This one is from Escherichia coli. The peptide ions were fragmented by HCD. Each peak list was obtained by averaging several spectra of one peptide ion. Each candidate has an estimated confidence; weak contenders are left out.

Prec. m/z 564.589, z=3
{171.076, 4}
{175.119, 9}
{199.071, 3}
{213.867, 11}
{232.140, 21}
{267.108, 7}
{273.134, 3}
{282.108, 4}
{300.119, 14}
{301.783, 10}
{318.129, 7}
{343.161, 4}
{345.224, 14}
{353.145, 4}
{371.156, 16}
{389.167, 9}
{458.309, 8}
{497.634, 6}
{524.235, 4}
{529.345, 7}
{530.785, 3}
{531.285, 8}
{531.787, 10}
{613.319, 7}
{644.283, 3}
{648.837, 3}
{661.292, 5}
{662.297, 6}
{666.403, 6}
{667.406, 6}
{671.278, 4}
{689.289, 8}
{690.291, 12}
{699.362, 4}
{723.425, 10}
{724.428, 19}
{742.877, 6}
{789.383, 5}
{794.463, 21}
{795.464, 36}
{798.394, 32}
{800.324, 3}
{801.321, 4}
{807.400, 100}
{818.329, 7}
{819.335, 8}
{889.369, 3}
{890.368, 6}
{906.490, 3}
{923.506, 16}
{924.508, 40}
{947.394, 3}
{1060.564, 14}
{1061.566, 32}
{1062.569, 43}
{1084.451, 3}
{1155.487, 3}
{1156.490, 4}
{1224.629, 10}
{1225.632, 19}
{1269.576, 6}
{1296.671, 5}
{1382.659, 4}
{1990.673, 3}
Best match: ESTAY[+79.9663]HEAGHAIIGR (50%) or EST[+79.9663]AYHEAGHAIIGR (30%) or ES[+79.9663]TAYHEAGHAIIGR (20%)
Same sequence; the site is what is uncertain.
Taxon: Escherichia coli
Peaks accounted for, assuming the first:
* 175.119 = y1
* 199.071 = b2-H2O
* 232.140 = y2
* 300.119 = b3-H2O
* 318.129 = b3
* 345.224 = y3
* 371.156 = b4-H2O
* 389.167 = b4
* 458.309 = y4
* 529.345 = y5
* 530.785 = y10 2+
* 666.403 = y6
* 723.425 = y7
* 794.463 = y8
* 923.506 = y9
* 1060.564 = y10